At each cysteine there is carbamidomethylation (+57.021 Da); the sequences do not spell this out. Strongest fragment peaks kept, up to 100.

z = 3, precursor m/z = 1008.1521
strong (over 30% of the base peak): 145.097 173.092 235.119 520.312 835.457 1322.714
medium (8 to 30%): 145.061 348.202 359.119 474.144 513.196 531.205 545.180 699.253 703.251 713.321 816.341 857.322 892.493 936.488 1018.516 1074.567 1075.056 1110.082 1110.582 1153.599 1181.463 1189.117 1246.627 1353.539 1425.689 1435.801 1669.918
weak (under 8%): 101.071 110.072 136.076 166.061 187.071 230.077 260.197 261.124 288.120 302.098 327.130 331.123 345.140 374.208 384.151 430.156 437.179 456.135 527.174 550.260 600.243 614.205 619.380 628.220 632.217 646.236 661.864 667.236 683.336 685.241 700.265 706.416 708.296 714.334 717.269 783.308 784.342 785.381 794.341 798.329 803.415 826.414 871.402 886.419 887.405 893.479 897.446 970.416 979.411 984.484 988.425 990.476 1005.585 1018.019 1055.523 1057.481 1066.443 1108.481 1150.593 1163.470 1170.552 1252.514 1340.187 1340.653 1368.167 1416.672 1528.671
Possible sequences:
  TAN(+0.98)GGEDASALYSDPHLPGYIWSVPYLK: secure, 99%
Modifications: deamidation on N3
Theoretical neutral mass: 3021.4396 Da
Precursor error: -1.7 ppm
Explained intensity: 72%
Cleavages seen: 19 of 27
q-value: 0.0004
Neutral mass: 3021.434 Da
Ions assigned: 110.072 immonium H, 136.076 immonium Y, 145.097 a2, 173.092 b2, 187.071 int. AN(+0.98), 230.077 int. N(+0.98)GG, 235.119 int. PH, 260.197 y2, 261.124 int. PY, 288.120 b3, 302.098 int. GED, 327.130 b4-H2O, 345.140 b4, 348.202 int. PHL, 359.119 int. N(+0.98)GGE, 374.208 int. PYL, 384.151 b5-H2O, 437.179 int. SDPH, 513.196 b6-H2O, 520.312 y4, 531.205 b6, 619.380 y5, 628.220 b7-H2O, 646.236 b7, 661.864 y11^2, 699.253 b8-H2O, 706.416 y6, 717.269 b8, 794.341 b16^2, 835.457 y14^2, 857.322 b10-H2O, 892.493 y7, 936.488 y16^2, 970.416 b11-H2O, 988.425 b11, 1005.585 y8, 1018.019 y17^2, 1018.516 y17^2 13C, 1057.481 b21-NH3^2, 1074.567 y18^2, 1110.082 y19^2, 1110.582 y19^2 13C, 1153.599 y20^2, 1189.117 y21^2, 1246.627 y22^2, 1322.714 y11, 1353.539 b14, 1368.167 y25^2, 1416.672 y26-H2O^2, 1425.689 y26^2, 1435.801 y12, 1669.918 y14

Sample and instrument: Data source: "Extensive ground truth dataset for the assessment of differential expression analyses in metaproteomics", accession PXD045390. enzyme=trypsin. Spectra were acquired by HCD fragmentation; the instrument was Orbitrap Exploris 480.